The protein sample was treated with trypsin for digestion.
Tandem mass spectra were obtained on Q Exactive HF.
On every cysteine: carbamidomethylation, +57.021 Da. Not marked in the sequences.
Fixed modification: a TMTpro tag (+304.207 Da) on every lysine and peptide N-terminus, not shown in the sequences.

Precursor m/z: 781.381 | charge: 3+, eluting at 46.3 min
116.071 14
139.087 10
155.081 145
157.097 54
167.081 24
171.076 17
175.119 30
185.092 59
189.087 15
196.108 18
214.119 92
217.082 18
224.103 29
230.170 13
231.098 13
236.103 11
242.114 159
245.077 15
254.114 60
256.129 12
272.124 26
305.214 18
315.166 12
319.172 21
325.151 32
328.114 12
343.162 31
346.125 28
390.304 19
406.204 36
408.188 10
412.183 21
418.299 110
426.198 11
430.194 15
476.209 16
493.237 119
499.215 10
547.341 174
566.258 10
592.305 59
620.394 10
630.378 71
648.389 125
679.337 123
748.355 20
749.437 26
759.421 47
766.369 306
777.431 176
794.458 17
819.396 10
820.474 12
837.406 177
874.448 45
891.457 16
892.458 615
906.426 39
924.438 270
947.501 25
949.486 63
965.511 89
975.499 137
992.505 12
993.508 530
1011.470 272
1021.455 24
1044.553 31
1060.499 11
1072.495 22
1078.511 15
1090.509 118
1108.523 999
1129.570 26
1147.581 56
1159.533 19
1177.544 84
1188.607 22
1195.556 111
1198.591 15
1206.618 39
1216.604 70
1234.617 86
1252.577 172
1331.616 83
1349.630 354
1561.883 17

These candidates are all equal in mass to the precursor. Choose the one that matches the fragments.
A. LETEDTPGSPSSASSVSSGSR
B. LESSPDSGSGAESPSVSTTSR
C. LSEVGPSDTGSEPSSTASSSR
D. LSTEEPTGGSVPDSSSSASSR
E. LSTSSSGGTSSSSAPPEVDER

LETEDTPGSPSSASSVSSGSR, choice A. The number of matched b and y ions is 22 for A, 3 for B, 2 for C, 2 for D and 2 for E.

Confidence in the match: 0.99
Fragment matches: 175.119: y1+, 319.172: y3+, 406.204: y4+, 493.237: y5+, 592.305: y6+, 679.337: y7+, 766.369: y8+, 837.406: y9+, 924.438: y10+, 1011.470: y11+, 1108.523: y12+, 1195.556: y13+, 1252.577: y14+, 1349.630: y15+, 418.299: b1+, 547.341: b2+, 648.389: b3+, 777.431: b4+, 892.458: b5+, 993.508: b6+, 1147.581: b8+, 1234.617: b9+, 476.209: y5-NH3+, 748.355: y8-H2O+, 819.396: y9-H2O+, 906.426: y10-H2O+, 1090.509: y12-H2O+, 1177.544: y13-H2O+, 1331.616: y15-H2O+, 630.378: b3-H2O+, 759.421: b4-H2O+, 874.448: b5-H2O+, 975.499: b6-H2O+, 1129.570: b8-H2O+, 1216.604: b9-H2O+, 390.304: a1+, 620.394: a3+, 749.437: a4+, 965.511: a6+, 1206.618: a9+, 155.081: internal PG, 157.097: internal SP-CO, 167.081: internal SP-H2O, 185.092: internal SP, 189.087: internal DT-CO, 217.082: internal DT, 224.103: internal PGS-H2O, 231.098: internal ET, 242.114: internal PGS, 245.077: internal ED, 254.114: internal SPS-H2O, 256.129: internal TPG, 272.124: internal SPS, 328.114: internal TED-H2O, 343.162: internal TPGS, 346.125: internal TED, 426.198: internal PGSPS, 430.194: internal PSSAS, 305.214: intact tag